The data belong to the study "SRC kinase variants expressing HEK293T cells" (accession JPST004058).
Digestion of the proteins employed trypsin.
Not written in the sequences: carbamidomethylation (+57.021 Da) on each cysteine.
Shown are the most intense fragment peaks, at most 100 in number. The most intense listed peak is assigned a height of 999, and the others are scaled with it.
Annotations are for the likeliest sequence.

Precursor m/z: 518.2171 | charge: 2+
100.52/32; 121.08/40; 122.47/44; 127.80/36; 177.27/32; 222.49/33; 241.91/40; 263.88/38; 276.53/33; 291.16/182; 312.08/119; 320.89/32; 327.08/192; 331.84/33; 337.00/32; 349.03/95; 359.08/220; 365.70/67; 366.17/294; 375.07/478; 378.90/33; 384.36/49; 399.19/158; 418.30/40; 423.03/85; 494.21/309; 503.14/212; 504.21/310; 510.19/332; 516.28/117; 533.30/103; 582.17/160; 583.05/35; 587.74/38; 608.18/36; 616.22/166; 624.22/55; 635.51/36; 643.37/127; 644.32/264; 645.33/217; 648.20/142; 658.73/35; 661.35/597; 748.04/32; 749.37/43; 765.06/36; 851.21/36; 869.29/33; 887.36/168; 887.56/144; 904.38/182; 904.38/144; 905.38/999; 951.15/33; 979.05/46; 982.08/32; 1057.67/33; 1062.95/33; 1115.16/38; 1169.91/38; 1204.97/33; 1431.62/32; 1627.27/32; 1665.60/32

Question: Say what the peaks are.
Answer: 291.16 -> y3 +SGK, 533.30 -> y5 +LE, 661.35 -> y6 +Q, 904.38 -> y7 +Y[Phospho], 375.07 -> b2 +MY[Phospho], 503.14 -> b3 +Q, 616.22 -> b4 +L, 644.32 -> y6-NH3, 887.36 -> y7-NH3

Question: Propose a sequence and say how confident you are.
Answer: MY[Phospho]QLESGK
Est. probability: 99%

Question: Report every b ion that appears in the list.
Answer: b2, b3 and b4.

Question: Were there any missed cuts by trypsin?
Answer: No, none.